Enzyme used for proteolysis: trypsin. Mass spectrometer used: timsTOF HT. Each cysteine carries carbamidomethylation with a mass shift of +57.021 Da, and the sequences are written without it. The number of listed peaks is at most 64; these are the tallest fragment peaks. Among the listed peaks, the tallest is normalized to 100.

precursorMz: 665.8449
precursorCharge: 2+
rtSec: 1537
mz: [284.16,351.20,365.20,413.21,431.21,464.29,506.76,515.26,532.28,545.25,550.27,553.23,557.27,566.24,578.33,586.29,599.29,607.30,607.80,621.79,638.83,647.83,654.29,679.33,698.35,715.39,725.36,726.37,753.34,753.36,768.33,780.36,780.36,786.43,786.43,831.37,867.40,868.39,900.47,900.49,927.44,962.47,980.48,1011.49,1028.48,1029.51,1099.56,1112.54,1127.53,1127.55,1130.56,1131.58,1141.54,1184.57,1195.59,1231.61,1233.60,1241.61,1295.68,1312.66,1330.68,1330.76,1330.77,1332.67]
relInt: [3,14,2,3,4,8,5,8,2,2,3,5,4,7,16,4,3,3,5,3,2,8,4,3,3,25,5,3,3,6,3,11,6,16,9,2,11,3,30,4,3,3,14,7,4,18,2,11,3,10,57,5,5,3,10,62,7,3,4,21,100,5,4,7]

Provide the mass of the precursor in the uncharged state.
Multiplying (m/z − 1.00728) by 2 gives a neutral mass of 1329.675 Da.

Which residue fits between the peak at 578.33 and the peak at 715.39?
The gap equals 137.06 and corresponds to histidine (H), which has a residue mass of 137.06.

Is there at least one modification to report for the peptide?
Nope.

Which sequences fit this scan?
VTTENAHNIFGK [99%]

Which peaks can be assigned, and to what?
284.16 b3-H2O
351.20 y3
413.21 b4-H2O
431.21 b4
464.29 y4
515.26 y9^2
545.25 b5
557.27 y10-NH3^2
578.33 y5
607.30 y11-H2O^2
607.80 y11-NH3^2
715.39 y6
725.36 a7
753.36 b7
786.43 y7
867.40 b8
900.47 y8
962.47 b9-H2O
980.48 b9
1011.49 y9-H2O
1029.51 y9
1099.56 a10
1112.54 y10-H2O
1127.55 b10
1130.56 y10
1184.57 b11
1231.61 y11
1330.68 prec

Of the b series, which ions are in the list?
b4, b5, b7, b8, b9, b10 and b11.

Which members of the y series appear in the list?
y3, y4, y5, y6, y7, y8, y9, y10 and y11.

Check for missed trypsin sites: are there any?
Missed cleavages: none.

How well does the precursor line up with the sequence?
The expected m/z is 665.8411, making the error +5.7 ppm.